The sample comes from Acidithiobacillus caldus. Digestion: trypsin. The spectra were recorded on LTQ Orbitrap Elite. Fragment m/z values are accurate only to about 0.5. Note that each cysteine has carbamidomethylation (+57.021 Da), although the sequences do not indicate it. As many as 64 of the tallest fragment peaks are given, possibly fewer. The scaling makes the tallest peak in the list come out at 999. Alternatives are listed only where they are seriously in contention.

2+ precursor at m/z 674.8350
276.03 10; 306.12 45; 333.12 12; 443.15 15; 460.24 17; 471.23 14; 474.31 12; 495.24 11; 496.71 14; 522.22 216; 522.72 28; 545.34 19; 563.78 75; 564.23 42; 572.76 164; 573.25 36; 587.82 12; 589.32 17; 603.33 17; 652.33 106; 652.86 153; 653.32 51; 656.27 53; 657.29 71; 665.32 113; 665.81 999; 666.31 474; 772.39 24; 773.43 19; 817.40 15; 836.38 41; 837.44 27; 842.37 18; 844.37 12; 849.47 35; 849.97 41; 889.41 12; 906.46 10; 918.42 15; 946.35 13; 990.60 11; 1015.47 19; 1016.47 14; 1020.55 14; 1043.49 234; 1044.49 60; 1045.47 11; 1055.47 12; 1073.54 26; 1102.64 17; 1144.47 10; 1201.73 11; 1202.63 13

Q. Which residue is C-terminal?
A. That is lysine (K).

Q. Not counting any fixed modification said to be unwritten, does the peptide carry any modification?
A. No.

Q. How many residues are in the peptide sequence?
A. 12 residues.

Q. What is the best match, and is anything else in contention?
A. GFTPEDLEAIEK
Match probability: 99%
Next best: none in contention

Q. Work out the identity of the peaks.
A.
  665.81 p-H2O^2+
  1043.49 y9
  522.22 y9^2+
  572.76 y10^2+
  563.78 y10-H2O^2+
  1044.49 y9 isotope
  306.12 b3
  1073.54 b10

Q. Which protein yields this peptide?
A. Threonine--tRNA ligase (thrS, A0A1E7YRR0), residues 111 to 122; it is shared, with other genes numbering 1.